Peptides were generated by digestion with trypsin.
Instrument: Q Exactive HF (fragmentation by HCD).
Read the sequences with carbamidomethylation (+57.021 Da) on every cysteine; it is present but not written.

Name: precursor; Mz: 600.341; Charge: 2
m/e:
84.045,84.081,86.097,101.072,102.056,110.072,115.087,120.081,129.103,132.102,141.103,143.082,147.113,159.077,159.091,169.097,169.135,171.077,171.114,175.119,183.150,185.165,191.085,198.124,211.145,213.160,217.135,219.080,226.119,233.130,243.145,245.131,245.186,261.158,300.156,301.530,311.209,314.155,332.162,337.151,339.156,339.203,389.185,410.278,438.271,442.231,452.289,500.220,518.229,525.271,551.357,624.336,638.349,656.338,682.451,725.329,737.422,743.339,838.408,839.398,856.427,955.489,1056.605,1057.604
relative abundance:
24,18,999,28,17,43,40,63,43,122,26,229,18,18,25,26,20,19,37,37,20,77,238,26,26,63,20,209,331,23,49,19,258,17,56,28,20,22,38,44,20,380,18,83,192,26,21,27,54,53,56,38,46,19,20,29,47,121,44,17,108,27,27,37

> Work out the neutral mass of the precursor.
1198.667 Da, where the mass equals 2 times (m/z − 1.00728).

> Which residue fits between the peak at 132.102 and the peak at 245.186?
Gap: 113.084 | Match: leucine or isoleucine (L/I) | Residue mass: 113.084

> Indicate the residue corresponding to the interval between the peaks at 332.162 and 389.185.
Delta = 57.023; match: glycine (G) (residue mass 57.021).

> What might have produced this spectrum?
SMLGEPQLVIL
ID confidence: firm, 99%
Other candidates: none in contention

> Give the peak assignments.
86.10 = immonium L/I | 339.20 = int PQL | 226.12 = int PQ | 245.19 = y2 | 191.09 = a2 | 219.08 = b2 | 438.27 = int PQLV | 132.10 = y1 | 743.34 = b7 | 856.43 = b8 | 185.17 = int LV-CO | 213.16 = int LV | 300.16 = int LGE | 551.36 = int PQLVI | 518.23 = b5 | 838.41 = b8-H2O | 332.16 = b3 | 171.11 = int LG | 725.33 = b7-H2O | 101.07 = immonium Q | 955.49 = b9 | 500.22 = b5-H2O | 198.12 = int PQ-CO | 84.05 = immonium E-H2O | 314.16 = b3-H2O | 217.14 = int ML-CO | 682.45 = y6 | 245.13 = int ML | 389.19 = b4 | 839.40 = b8-NH3 | 102.06 = immonium E

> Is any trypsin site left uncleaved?
No missed sites.